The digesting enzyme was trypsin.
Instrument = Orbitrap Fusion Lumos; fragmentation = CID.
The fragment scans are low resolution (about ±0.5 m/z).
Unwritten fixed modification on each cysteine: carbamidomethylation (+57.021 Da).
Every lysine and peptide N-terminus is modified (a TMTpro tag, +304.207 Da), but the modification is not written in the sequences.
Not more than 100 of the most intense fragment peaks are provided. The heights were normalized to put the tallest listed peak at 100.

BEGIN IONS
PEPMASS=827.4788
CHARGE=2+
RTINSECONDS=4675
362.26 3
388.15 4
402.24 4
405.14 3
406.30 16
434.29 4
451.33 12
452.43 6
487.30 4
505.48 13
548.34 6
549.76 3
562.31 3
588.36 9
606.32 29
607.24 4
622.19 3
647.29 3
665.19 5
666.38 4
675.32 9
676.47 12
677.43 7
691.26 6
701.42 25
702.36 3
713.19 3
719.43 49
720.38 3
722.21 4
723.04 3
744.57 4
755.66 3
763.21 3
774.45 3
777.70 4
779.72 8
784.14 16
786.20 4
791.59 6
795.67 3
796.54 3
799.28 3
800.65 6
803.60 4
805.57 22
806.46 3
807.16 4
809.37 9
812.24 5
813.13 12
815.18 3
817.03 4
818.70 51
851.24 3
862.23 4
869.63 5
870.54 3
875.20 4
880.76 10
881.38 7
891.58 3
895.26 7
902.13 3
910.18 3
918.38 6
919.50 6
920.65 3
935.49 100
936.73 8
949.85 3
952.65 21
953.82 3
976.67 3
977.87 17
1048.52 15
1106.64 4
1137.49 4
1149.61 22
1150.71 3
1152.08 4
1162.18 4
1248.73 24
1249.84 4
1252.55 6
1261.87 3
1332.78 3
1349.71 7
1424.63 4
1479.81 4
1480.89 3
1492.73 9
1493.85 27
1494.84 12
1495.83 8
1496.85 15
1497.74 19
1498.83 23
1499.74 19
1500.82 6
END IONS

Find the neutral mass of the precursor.
The expression (m/z − 1.00728) × 2 evaluates to 1652.943 Da.

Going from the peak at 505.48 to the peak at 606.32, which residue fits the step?
A difference of 100.84 is observed; it matches threonine (T), residue mass 101.05.

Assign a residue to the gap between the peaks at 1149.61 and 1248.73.
The gap amounts to 99.12; the matching residue is valine (V) at residue mass 99.07.

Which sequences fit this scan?
1) TVTIPSGSTLAFR (prob. 99%)

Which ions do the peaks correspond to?
406.30  b1
487.30  b2-H2O
505.48  b2
588.36  b3-H2O
606.32  b3
701.42  b4-H2O
702.36  b4-H2O M+1
719.43  b4
720.38  b4 M+1
818.70  p-H2O^2+
935.49  y9
1048.52  y10
1149.61  y11
1150.71  y11 M+1
1248.73  y12
1249.84  y12 M+1
1261.87  b10
1332.78  b11
1479.81  b12
1480.89  b12 M+1

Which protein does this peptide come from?
Gasdermin-D (GSDMD, P57764), residues 205 to 217.

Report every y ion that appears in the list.
y9, y10, y11 and y12.

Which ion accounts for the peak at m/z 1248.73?
m/z 1248.73 is due to y12, that is, the last 12 residues (VTIPSGSTLAFR), charge 1+.